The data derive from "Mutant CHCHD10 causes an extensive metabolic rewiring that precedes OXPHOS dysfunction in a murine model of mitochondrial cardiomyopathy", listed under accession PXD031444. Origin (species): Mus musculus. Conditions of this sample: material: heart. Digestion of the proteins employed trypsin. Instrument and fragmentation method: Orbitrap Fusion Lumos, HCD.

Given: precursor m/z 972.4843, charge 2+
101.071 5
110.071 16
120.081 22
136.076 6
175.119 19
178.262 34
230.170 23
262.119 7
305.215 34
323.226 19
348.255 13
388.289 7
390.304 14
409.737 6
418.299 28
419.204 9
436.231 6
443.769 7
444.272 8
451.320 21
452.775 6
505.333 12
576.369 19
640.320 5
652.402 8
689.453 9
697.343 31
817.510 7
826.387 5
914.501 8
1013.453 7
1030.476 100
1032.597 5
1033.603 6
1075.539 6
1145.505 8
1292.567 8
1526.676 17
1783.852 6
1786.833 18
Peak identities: 175.119 y1 +R | 436.231 y3 +NF | 640.320 y5 +GF | 697.343 y6 +G | 826.387 y7 +E | 1030.476 y9 +GF | 1145.505 y10 +D | 1292.567 y11 +F | 1526.676 y13 +SF | 418.299 b1 +[+304.2071]-I | 505.333 b2 +S | 652.402 b3 +F | 914.501 b5 +FD | 419.204 y3-NH3 | 1013.453 y9-NH3 | 390.304 a1 | 262.119 internal-FN | 120.081 imm F | 305.215 tag ion
Possible identities:
* [+304.2071]-ISFFDGFEGGFNFR, 0.99
PTMs: a TMTpro tag on the N-terminus; Elemental formula: C87[13C]7H127N19[15N]2O24; Calculated monoisotopic mass: 1942.9538 Da; Matched intensity: 58%; Bonds covered: 10 of 13; Precursor neutral mass: 1942.954 Da
Looks chimeric with: [+304.2071]-ISALQSAGVVVSM[+15.9949]SPAQLGTTIYK[+304.2071]EFEK[+304.2071]/4 at m/z 971.55, with 451.320 y1 | 576.369 b3 | 689.453 b4 | 817.510 b5 | 1032.597 b8